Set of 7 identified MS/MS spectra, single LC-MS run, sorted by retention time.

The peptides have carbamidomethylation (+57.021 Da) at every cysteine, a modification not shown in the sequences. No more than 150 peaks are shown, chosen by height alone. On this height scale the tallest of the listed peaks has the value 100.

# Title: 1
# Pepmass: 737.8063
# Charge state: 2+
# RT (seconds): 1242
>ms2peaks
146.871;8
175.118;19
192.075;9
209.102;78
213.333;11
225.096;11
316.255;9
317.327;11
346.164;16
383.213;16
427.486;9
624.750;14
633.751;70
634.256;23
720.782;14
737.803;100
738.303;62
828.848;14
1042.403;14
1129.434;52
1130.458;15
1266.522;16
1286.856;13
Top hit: AHHSEDDQGDAHR, high, 90%
Annotated peaks:
175.12 y1
209.10 b2
225.10 int(HS)
346.16 b3
383.21 y3
624.75 y11-H2O++
633.75 y11++
634.26 y11++ 13C
737.80 precursor++
738.30 precursor++ 13C
1042.40 y9
1129.43 y10
1266.52 y11

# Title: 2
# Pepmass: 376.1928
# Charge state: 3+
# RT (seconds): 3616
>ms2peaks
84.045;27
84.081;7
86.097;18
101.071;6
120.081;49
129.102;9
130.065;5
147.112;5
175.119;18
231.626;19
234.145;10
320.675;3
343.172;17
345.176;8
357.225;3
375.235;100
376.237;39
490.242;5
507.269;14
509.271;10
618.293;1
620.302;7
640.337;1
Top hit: ARDFQFQSK, very high, 99%
Annotated peaks:
84.05 imm(Q-NH3)
84.08 imm(K-NH3)
101.07 imm(Q)
120.08 imm(F)
129.10 y1-H2O
147.11 y1
234.15 y2
343.17 b3
345.18 y3-NH3
490.24 b4
509.27 y4
618.29 b5
620.30 y5-NH3

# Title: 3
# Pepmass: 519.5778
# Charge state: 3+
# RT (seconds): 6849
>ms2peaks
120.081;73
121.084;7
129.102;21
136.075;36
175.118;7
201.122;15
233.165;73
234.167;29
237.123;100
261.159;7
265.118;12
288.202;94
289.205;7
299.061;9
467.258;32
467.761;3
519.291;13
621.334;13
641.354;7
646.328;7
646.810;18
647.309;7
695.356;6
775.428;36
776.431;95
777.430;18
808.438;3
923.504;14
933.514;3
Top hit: TYEDDPSKFADLR, high, 90%
Annotated peaks:
120.08 imm(F)
121.08 imm(F) 13C
136.08 imm(Y)
175.12 y1
237.12 a2
265.12 b2
288.20 y2
289.21 y2 13C
467.26 y8++
467.76 y8++ 13C
621.33 y5
646.81 y11++
647.31 y11++ 13C
933.51 y8

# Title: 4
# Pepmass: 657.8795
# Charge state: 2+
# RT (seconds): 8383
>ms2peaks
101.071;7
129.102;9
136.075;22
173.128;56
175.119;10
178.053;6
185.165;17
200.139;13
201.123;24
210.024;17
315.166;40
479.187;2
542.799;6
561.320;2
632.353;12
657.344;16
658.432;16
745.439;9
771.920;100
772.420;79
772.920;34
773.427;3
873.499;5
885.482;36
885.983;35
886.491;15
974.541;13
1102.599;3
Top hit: LVQTQLALICR, very high, 99%
Annotated peaks:
101.07 imm(Q)
175.12 y1
185.17 a2
542.80 y9-H2O++
561.32 y4
632.35 y5
745.44 y6
873.50 y7
974.54 y8
1102.60 y9

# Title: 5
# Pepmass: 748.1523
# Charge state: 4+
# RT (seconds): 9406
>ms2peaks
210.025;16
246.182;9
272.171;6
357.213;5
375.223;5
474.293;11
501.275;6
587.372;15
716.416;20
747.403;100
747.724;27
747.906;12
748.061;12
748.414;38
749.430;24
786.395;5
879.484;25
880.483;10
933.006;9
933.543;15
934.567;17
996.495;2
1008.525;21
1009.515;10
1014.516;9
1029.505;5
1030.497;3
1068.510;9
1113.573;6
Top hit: AIIGKEEGDTVVVKTPSGTVEYEIVEVK, high, 90%
Annotated peaks:
246.18 y2
357.21 y3-H2O
375.22 y3
474.29 y4
587.37 y5
716.42 y6
879.48 y7
880.48 y7 13C
933.01 b19-H2O++
996.50 b10-H2O
1008.53 y8
1014.52 b10
1113.57 b11

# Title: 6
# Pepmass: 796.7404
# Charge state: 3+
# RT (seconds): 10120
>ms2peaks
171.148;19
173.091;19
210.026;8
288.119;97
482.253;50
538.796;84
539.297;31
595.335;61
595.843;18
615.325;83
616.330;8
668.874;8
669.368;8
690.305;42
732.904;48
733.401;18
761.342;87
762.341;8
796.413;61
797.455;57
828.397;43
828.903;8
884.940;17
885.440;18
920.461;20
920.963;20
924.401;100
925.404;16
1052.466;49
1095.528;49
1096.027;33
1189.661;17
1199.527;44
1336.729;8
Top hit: VVSAHRTPDLLFQYAEEAEGR, high, 90%
Annotated peaks:
171.15 a2
482.25 b9++
538.80 b10++
539.30 b10++ 13C
595.34 b11++
668.87 b12++
690.31 y6
732.90 b13++
733.40 b13++ 13C
761.34 y7
762.34 y7 13C
924.40 y8
925.40 y8 13C
1052.47 y9
1095.53 y19++
1096.03 y19++ 13C
1189.66 b11
1199.53 y10
1336.73 b12

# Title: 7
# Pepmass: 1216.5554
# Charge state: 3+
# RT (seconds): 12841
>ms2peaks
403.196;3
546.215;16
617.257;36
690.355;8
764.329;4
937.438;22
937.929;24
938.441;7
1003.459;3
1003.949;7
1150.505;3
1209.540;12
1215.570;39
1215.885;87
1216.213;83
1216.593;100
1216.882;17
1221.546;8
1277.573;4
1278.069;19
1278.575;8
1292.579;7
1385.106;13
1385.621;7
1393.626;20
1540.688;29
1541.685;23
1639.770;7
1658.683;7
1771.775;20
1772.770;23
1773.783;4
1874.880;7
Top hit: QYGVDAFVDVHGDEEIPHVFTAACEGNPGYTPR, high, 90%
Annotated peaks:
546.22 b5-NH3
617.26 b6-NH3
690.36 y6
764.33 b7-NH3
937.44 y17++
1150.51 y10
1221.55 y11
1277.57 y23++
1292.58 y12
1385.11 b25-H2O++
1393.63 y13
1540.69 y14
1541.69 y14 13C
1639.77 y15

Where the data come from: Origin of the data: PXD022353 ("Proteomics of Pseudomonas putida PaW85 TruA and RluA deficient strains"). Sample: Pseudomonas putida KT2440. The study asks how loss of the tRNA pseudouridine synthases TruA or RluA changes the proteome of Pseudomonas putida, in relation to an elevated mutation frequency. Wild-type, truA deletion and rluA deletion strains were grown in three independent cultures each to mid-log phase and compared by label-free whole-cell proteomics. Cells grown in M9 glucose + casamino acids to mid-log (OD580 ~1.0); whole-cell proteome trypsin digested; label-free LC-MS/MS on Agilent 1200 nanoLC with LTQ Orbitrap XL; MaxQuant/Perseus quantification. The sample: strain: PaW85 (KT2440 isogenic); material: whole cells; genotype: rluA deletion; medium: M9 glucose + casamino acids; time: mid-log phase. Digested with trypsin. The measurements were made on LTQ Orbitrap XL.